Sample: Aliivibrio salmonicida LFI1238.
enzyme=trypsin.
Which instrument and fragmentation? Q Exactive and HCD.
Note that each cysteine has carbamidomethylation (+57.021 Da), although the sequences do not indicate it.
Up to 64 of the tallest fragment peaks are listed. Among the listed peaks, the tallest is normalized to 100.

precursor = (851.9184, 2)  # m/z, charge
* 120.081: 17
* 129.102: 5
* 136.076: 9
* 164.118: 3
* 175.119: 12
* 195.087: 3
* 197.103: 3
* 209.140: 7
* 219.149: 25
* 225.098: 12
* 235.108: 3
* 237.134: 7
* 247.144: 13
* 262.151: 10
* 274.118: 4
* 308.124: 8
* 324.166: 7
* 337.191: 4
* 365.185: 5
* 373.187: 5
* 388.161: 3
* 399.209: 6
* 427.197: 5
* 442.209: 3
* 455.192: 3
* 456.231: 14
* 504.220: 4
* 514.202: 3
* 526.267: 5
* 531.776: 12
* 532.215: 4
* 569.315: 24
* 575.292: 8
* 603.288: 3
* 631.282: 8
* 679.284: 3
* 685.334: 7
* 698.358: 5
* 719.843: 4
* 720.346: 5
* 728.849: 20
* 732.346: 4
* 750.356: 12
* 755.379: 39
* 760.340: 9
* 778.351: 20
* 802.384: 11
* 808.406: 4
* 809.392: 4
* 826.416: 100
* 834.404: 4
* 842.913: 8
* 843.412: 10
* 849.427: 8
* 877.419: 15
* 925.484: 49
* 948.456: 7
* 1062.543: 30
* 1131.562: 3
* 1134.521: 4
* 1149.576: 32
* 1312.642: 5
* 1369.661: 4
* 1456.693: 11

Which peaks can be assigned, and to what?
175.119  y1 +R
262.151  y2 +S
399.209  y3 +H
456.231  y4 +G
569.315  y5 +L
698.358  y6 +E
755.379  y7 +G
826.416  y8 +A
925.484  y9 +V
1062.543  y10 +H
531.776  y10²⁺
1149.576  y11 +S
575.292  y11²⁺
1312.642  y12 +Y
1369.661  y13 +G
685.334  y13²⁺
1456.693  y14 +S
728.849  y14²⁺
802.384  y15²⁺ +F
247.144  b2 +VF
778.351  b7
877.419  b8 +V
948.456  b9 +A
1134.521  b11 +GE
808.406  y8-H2O
809.392  y8-NH3
1131.562  y11-H2O
719.843  y14-H2O²⁺
373.187  b4-H2O
760.340  b7-H2O
219.149  a2
750.356  a7
849.427  a8
842.913  p-H2O²⁺
843.412  p-NH3²⁺
195.087  internal-GH
197.103  internal-SH-CO
209.140  internal-HV-CO
225.098  internal-SH
235.108  internal-FS
237.134  internal-HV
308.124  internal-SGY
324.166  internal-SHV
388.161  internal-YSH
455.192  internal-FSGY
120.081  F immonium
136.076  Y immonium
720.346  y14-H2O²⁺ isotope

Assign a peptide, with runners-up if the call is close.
VFSGYSHVAGELGHSR (confidence 99%)

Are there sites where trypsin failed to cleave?
No.

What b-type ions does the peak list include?
b2, b7, b8, b9 and b11.

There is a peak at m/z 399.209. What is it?
Peak at m/z 399.209, assigned y3: the last 3 residues (HSR), charge 1+.

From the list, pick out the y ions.
y1, y2, y3, y4, y5, y6, y7, y8, y9, y10, y11, y12, y13, y14 and y15.